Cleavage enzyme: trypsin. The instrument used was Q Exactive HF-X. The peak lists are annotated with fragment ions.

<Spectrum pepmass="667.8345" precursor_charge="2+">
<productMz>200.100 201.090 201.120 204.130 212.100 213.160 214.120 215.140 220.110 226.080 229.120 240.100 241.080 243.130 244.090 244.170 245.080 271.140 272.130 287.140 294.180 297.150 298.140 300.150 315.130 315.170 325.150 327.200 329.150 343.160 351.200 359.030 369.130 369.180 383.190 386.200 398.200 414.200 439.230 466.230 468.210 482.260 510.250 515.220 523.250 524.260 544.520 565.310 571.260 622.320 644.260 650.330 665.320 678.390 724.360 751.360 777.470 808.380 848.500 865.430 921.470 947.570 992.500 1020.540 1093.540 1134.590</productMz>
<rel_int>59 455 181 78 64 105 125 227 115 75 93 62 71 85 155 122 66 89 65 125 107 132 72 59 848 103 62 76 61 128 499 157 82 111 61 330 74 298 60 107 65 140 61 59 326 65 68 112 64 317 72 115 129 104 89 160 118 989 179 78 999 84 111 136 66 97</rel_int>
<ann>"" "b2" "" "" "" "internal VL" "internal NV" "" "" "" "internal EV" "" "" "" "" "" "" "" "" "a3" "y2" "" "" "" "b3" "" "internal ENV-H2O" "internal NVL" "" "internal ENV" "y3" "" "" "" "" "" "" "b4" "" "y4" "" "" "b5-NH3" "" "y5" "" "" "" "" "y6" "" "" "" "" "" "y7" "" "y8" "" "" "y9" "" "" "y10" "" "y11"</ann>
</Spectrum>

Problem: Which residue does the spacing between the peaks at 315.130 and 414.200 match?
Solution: gap=99.070; residue=valine (V); residue mass=99.068

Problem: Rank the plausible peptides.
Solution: AENVLGEVGDGFK
Estimated probability: 99%
Alternative assignments: none close

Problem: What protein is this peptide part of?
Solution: Very long-chain specific acyl-CoA dehydrogenase, mitochondrial (Acadvl, P45953), residues 319 to 331.

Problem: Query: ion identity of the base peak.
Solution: The ion y9 gives the peak at m/z 921.470; it corresponds to the last 9 residues (LGEVGDGFK), charge 1+.